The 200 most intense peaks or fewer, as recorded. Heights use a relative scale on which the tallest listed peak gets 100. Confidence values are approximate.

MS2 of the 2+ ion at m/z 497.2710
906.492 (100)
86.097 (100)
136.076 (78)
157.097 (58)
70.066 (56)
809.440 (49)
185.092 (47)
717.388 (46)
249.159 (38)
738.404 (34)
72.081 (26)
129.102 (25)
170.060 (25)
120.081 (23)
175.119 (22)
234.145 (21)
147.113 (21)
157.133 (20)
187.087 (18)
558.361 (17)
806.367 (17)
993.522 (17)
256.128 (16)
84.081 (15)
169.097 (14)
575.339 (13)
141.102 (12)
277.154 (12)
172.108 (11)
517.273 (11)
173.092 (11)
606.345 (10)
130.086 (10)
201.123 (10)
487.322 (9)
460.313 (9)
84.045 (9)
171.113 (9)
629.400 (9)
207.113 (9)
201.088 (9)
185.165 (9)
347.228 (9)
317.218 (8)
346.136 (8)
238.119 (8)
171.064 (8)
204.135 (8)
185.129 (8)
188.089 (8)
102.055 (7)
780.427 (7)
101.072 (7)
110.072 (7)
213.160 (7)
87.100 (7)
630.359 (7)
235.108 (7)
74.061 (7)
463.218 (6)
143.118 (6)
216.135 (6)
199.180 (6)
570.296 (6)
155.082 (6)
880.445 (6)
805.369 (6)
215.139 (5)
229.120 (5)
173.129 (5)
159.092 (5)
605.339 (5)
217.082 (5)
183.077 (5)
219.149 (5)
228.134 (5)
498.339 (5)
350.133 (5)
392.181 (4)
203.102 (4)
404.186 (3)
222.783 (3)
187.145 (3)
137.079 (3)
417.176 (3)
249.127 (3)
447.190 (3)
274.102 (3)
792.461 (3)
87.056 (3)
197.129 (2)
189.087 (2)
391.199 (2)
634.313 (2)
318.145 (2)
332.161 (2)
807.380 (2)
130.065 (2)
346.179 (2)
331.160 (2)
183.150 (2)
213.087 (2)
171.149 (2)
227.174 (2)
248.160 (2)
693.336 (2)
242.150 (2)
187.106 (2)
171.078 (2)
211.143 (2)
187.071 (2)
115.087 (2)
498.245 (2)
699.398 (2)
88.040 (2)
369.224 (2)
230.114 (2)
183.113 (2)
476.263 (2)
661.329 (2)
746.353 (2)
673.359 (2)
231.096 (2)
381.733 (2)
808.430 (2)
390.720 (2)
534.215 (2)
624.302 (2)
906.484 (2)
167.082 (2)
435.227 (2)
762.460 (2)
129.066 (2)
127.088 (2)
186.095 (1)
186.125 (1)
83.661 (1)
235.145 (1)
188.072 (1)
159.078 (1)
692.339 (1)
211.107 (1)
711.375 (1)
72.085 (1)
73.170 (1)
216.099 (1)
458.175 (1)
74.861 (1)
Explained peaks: 906.492 -> y8 | 86.097 -> imm. L/I | 136.076 -> imm. Y | 157.097 -> a2 | 70.066 -> imm. P | 809.440 -> y7 | 185.092 -> b2 | 738.404 -> y6 | 129.102 -> y1-H2O | 234.145 -> y2 | 147.113 -> y1 | 993.522 -> precursor | 256.128 -> b3 | 84.081 -> imm. K-NH3 | 169.097 -> internal-PA | 575.339 -> y5 | 141.102 -> internal-PA-CO | 130.086 -> y1-NH3 | 201.123 -> internal-LS | 460.313 -> y4 | 207.113 -> internal-AY-CO | 347.228 -> y3 | 238.119 -> b3-H2O | 87.100 -> imm. L/I 13C | 235.108 -> internal-AY | 463.218 -> internal-AYDL | 216.135 -> y2-H2O | 199.180 -> internal-LL-CO | 229.120 -> internal-DL | 173.129 -> internal-LS-CO | 228.134 -> a3 | 350.133 -> internal-AYD | 392.181 -> internal-YDL | 137.079 -> imm. Y 13C | 447.190 -> internal-PAYD | 332.161 -> internal-PAY | 227.174 -> internal-LL | 88.040 -> imm. D | 183.113 -> internal-LS-H2O | 673.359 -> internal-PAYDLL | 534.215 -> b5 | 167.082 -> b2-H2O | 186.095 -> b2 13C
Candidates, best first: {"SPAYDLLSK": "90%"}
Modifications: none
Formula: C45H72N10O15
Error: +9.6 ppm
Backbone bonds with an ion: 8 of 8
Organism: Arabidopsis thaliana

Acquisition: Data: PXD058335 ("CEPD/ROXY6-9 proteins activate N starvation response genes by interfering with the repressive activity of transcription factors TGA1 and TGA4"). The sample under study is from Arabidopsis thaliana. The sample: strain: Col-0; material: root; treatment: biotin 150 µM, 1 h; extract: streptavidin pull-down of biotinylated proteins. Proteolysis: trypsin. Acquired on Q Exactive HF. These are deconvoluted peaks, so an ion of higher charge, the precursor included, can appear at its 1+ m/z.